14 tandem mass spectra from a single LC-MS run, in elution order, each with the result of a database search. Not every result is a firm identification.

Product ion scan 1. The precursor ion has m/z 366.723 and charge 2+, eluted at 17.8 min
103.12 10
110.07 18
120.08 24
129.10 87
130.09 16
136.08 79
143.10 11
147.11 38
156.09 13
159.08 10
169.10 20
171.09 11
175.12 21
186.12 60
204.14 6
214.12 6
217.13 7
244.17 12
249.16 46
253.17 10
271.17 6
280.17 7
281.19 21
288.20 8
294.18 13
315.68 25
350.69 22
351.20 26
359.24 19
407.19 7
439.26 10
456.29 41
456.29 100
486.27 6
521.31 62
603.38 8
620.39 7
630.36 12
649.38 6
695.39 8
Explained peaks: y1 +K = 147.11 | y2 +F = 294.18 | y3 +G = 351.20 | b2 +KG = 186.12 | b5 +VPG = 439.26 | y1-H2O = 129.10 | y1-NH3 = 130.09 | b2-NH3 = 169.10 | immonium F = 120.08
Candidate peptides:
1. KGVPGFK | 0.90
Chemical formula: C35H57N9O8 | Matched intensity: 32% | Bonds covered: 4 of 6 | Cleavage: one end was not made by the enzyme | Residues the ladder does not order: K1-G2, V3-P4

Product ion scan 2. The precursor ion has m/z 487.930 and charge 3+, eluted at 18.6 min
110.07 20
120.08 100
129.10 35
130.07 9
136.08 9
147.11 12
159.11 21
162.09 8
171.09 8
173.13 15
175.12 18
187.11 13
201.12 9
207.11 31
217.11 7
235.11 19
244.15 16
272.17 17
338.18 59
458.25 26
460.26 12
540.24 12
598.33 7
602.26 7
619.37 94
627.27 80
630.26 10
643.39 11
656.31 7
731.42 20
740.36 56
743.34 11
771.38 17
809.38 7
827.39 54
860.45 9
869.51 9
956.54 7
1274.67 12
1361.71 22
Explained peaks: y1 +R = 175.12 | y2 +P = 272.17 | y5 +PHI = 619.37 | y7 +HI = 869.51 | y8 +S = 956.54 | y11 +GFN = 1274.67 | y12 +S = 1361.71 | int. SHI = 338.18 | immonium H = 110.07 | immonium F = 120.08
Candidate peptides:
1. VSGFNSHIPHIPR isolated at M+1 | 0.99
Chemical formula: C66H101N21O17 | Matched intensity: 39% | Bonds covered: 7 of 12 | Residues the ladder does not order: G3-N5, H7-I8, P9-I11

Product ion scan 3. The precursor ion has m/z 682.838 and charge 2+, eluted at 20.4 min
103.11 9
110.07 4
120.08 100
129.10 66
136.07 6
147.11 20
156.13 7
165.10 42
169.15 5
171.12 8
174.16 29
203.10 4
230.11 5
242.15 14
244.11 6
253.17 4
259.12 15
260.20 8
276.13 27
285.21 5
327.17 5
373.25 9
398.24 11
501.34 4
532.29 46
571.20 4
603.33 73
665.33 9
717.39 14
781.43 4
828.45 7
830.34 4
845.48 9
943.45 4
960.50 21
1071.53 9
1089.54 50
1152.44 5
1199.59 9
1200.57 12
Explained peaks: y1 +K = 147.11 | y2 +L = 260.20 | y4 +QL = 501.34 | y7 +QN[Deamidated]T = 845.48 | y8 +D = 960.50 | y9 +E = 1089.54 | b2 +FQ = 276.13 | y1-H2O = 129.10 | y7-NH3 = 828.45 | y9-H2O = 1071.53 | y10-H2O = 1199.59 | b10-H2O = 1200.57 | immonium F = 120.08
Candidate peptides:
1. FQEDQN[Deamidated]TQLLK | 0.85
2. FQEDQ[Deamidated]NTQLLK | 0.10
Chemical formula: C59H93N15O22 | Matched intensity: 49% | Bonds covered: 6 of 10 | Residues the ladder does not order: F1-Q2, Q5-T7, Q8-L9

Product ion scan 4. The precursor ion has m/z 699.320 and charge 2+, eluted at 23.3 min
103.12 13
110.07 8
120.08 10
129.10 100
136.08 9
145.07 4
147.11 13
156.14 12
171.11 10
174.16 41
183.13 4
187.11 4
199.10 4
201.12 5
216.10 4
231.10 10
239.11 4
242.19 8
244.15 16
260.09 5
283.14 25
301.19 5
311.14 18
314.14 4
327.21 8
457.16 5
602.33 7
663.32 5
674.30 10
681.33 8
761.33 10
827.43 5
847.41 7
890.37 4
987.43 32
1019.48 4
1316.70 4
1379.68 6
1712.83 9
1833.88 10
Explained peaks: y1 +K = 147.11 | y6 = 674.30 | y7 +S = 761.33 | y8 +E = 890.37 | y9 +P = 987.43 | b2 +FY = 311.14 | y1-H2O = 129.10 | y2-NH3 = 201.12 | a2 = 283.14 | int. PEDD = 457.16 | immonium F = 120.08 | immonium Y = 136.08
Candidate peptides:
1. FYVPESPEDDAK isolated at M+1 | 0.99
Chemical formula: C63H89N13O23 | Matched intensity: 52% | Bonds covered: 6 of 11 | Residues the ladder does not order: F1-Y2, P7-A11

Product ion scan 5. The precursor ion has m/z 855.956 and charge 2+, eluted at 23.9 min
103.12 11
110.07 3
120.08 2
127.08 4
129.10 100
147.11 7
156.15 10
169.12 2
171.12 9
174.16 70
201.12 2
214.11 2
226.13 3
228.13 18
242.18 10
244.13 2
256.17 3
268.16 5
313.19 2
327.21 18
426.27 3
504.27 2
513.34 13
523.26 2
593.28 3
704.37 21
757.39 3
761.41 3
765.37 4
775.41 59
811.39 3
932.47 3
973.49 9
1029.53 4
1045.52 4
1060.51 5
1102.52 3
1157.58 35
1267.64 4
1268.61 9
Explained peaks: y6 = 504.27 | y9 +GSL = 761.41 | y11 +PD = 973.49 | y12 +S = 1060.51 | y13 +P = 1157.58 | b2 +IN = 228.13 | b3 +V = 327.21 | b4 +V = 426.27 | y1-H2O = 129.10 | y14-H2O = 1267.64 | y14-NH3 = 1268.61 | b9-H2O = 932.47 | int. NVV = 313.19
Candidate peptides:
1. INVVQPSPDGSLAASAGK | 0.90
Chemical formula: C73H123N21O26 | Matched intensity: 45% | Bonds covered: 8 of 17 | Cleavage: one end was not made by the enzyme | Residues the ladder does not order: I1-N2, P8-D9, G10-L12, A13-K18

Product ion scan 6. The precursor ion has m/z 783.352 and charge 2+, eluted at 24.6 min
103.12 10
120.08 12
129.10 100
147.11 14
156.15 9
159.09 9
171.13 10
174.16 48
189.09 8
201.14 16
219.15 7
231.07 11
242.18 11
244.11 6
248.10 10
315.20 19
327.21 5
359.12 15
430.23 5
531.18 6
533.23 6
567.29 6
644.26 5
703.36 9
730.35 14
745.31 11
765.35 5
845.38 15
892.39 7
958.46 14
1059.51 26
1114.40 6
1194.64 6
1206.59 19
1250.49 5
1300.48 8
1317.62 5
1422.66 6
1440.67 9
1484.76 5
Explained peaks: y3 +PAK = 315.20 | y4 +D = 430.23 | y5 +H = 567.29 | y6 +Y = 730.35 | y7 +D = 845.38 | y8 +L = 958.46 | y9 +T = 1059.51 | y10 +F = 1206.59 | b3 +DDQ = 359.12 | b10 = 1250.49 | y1-H2O = 129.10 | y11-NH3 = 1317.62 | int. DYHD = 531.18 | immonium F = 120.08
Candidate peptides:
1. DDQFTLDYHDPAK isolated at M+1 | 0.99
Chemical formula: C69H97N17O25 | Matched intensity: 50% | Bonds covered: 8 of 12 | Residues the ladder does not order: D1-Q3, P11-K13

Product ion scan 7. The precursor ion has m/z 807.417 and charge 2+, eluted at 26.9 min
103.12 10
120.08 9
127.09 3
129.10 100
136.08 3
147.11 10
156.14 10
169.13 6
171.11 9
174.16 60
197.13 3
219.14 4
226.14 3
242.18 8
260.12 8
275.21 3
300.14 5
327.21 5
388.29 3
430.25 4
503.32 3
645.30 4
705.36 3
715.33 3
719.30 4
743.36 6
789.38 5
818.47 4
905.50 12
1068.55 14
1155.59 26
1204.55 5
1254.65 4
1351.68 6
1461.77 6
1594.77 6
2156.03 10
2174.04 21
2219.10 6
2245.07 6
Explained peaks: y2 +KK = 275.21 | y3 +I = 388.29 | y4 +D = 503.32 | y7 +SID = 818.47 | y8 +S = 905.50 | y9 +Y = 1068.55 | y10 +S = 1155.59 | y11 +V = 1254.65 | y1-H2O = 129.10 | immonium F = 120.08 | immonium Y = 136.08
Candidate peptides:
1. FGGPVSYSSIDDIKK isolated at M+1 | 0.99
Chemical formula: C73H113N17O24 | Matched intensity: 43% | Bonds covered: 8 of 14 | Residues the ladder does not order: F1-P4, S9-D11

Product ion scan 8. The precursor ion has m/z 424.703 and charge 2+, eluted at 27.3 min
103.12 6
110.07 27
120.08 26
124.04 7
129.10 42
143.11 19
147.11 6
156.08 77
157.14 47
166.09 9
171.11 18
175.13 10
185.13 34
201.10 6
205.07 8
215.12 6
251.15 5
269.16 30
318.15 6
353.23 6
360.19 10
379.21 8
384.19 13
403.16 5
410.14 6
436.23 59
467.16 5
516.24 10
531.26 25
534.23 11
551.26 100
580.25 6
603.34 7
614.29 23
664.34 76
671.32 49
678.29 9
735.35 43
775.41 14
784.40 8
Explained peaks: y2 +LH = 269.16 | y3 +D = 384.19 | y4 +F = 531.26 | y5 +M[Oxidation] = 678.29 | b2 +LG = 171.11 | b3 +M[Oxidation] = 318.15 | b5 +FD = 580.25 | y2-H2O = 251.15 | y5-CH4SO = 614.29 | y6-CH4SO = 671.32 | b5-CH4SO = 516.24 | immonium H = 110.07 | immonium F = 120.08
Candidate peptides:
1. LGM[Oxidation]FDLH | 0.98
Chemical formula: C38H57N9O11S | Matched intensity: 28% | Bonds covered: 4 of 6 | Cleavage: one end was not made by the enzyme | Residues the ladder does not order: L1-G2, L6-H7

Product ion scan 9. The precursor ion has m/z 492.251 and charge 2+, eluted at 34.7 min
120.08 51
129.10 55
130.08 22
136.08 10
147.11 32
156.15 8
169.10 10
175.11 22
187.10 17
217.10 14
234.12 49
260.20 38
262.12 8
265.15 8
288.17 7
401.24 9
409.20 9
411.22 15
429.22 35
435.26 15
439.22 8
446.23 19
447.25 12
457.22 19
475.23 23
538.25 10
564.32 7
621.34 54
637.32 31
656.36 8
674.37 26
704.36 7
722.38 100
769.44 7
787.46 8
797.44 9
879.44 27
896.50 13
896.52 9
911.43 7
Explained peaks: y3 +FLR = 435.26 | y4 +E = 564.32 | y5 +G = 621.34 | y6 +T = 722.38 | b2 +NF = 262.12 | y6-H2O = 704.36 | a2 = 234.12 | immonium F = 120.08
Candidate peptides:
1. NFTGEFLR | 0.98
Chemical formula: C45H66N12O13 | Matched intensity: 35% | Bonds covered: 4 of 7 | Residues the ladder does not order: N1-F2, F6-R8

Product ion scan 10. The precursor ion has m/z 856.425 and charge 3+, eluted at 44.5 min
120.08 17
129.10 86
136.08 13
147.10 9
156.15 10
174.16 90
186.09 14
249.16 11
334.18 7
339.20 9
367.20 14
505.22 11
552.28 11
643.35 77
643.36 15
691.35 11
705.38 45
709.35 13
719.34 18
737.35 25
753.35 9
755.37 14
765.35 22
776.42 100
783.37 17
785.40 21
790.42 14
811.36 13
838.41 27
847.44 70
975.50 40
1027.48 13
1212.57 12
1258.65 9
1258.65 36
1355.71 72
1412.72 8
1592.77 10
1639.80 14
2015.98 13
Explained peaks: y6 = 643.35 | y7 +F = 790.42 | y8 +G = 847.44 | y9 +Q = 975.50 | y12 +P[Oxidation]GL = 1258.65 | y13 +P = 1355.71 | y14 +G = 1412.72 | y20 = 2015.98 | b6 = 552.28 | b13 = 1212.57 | b17 = 1592.77 | int. P[Oxidation]GPV = 367.20 | immonium F = 120.08 | immonium Y = 136.08
Candidate peptides:
1. GQP[Oxidation]GPVGPQGYTGPP[Oxidation]GLQGFP[Oxidation]GLQGR | 0.35

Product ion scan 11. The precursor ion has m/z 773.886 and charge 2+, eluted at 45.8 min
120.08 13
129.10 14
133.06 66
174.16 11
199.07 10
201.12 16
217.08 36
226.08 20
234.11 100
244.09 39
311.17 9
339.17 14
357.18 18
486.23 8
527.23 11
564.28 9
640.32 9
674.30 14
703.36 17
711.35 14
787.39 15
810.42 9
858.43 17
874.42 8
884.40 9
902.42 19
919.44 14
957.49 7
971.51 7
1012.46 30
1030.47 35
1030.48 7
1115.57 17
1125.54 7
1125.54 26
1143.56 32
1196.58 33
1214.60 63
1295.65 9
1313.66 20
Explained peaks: y1 +N = 133.06 | y2 +T = 234.11 | b2 +EN = 244.09 | b3 +L = 357.18 | b7 = 902.42 | b8 +Q = 1030.47 | b9 +L = 1143.56 | b10 +A = 1214.60 | b11 +V = 1313.66 | y2-NH3 = 217.08 | b2-H2O = 226.08 | b3-H2O = 339.17 | b4-H2O = 486.23 | b7-H2O = 884.40 | b8-H2O = 1012.46 | b9-H2O = 1125.54 | b10-H2O = 1196.58 | b11-H2O = 1295.65 | a7 = 874.42 | a9 = 1115.57 | int. VT = 201.12 | int. FNHQ = 527.23 | immonium F = 120.08
Candidate peptides:
1. ENLFFNHQLAVTN | 0.99
Chemical formula: C70H103N19O21 | Matched intensity: 77% | Bonds covered: 8 of 12 | Cleavage: one end was not made by the enzyme | Residues the ladder does not order: E1-N2, F4-H7

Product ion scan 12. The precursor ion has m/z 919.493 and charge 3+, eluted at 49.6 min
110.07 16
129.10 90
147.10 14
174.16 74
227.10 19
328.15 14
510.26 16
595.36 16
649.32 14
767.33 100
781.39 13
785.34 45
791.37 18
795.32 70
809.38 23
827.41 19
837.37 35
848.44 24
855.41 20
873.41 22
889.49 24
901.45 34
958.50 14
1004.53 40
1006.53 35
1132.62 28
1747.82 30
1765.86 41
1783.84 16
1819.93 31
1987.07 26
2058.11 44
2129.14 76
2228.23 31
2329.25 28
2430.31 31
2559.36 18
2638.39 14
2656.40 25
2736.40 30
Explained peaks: y9 = 889.49 | y10 +D = 1004.53 | y11 +K = 1132.62 | y19 = 1987.07 | y20 +A = 2058.11 | y21 +A = 2129.14 | y22 +V = 2228.23 | y23 +T = 2329.25 | y24 +T = 2430.31 | y25 +E = 2559.36 | y26 +P = 2656.40 | y1-H2O = 129.10 | y26-H2O = 2638.39 | b5-H2O = 510.26 | int. PET = 328.15
Candidate peptides:
1. VPETTVAAADLLNTNIKDGEITTAGIK isolated at M+1 | 0.90
Chemical formula: C119H203N31O43 | Matched intensity: 39% | Bonds covered: 11 of 26 | Residues the ladder does not order: A9-I16, G19-K27

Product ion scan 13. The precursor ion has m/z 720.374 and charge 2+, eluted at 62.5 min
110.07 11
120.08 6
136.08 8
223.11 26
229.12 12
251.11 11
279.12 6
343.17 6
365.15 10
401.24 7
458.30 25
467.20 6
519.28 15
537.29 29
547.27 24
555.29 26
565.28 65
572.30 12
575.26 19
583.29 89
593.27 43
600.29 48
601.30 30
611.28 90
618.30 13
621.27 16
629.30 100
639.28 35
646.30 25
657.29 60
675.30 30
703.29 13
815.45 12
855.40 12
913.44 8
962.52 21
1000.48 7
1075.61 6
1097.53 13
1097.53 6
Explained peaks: y4 = 458.30 | y7 +EDL = 815.45 | y8 +F = 962.52 | y9 +L = 1075.61 | b2 +SY = 251.11 | b3 +N = 365.15 | a2 = 223.11 | immonium F = 120.08 | immonium Y = 136.08
Candidate peptides:
1. SYNLFEDLPLTK | 0.85
Chemical formula: C67H102N14O21 | Matched intensity: 12% | Bonds covered: 5 of 11 | Cleavage: one end was not made by the enzyme | Residues the ladder does not order: S1-Y2, E6-L8, P9-K12

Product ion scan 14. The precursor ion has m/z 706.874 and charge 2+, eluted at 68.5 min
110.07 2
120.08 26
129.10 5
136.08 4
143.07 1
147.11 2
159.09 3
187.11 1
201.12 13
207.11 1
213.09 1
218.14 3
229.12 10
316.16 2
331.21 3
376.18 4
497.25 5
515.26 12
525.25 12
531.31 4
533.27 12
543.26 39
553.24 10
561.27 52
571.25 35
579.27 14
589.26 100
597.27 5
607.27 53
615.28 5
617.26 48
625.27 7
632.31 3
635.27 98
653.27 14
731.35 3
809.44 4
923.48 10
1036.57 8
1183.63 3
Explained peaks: y1 +K = 147.11 | y7 = 809.44 | y8 +N = 923.48 | y9 +L = 1036.57 | y10 +F = 1183.63 | b2 +DL = 229.12 | b3 +F = 376.18 | y1-H2O = 129.10 | a2 = 201.12 | immonium F = 120.08 | immonium Y = 136.08
Candidate peptides:
1. DLFLNYDSLLAK isolated at M+1 | 0.70

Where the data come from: Peptides were generated by digestion with trypsin.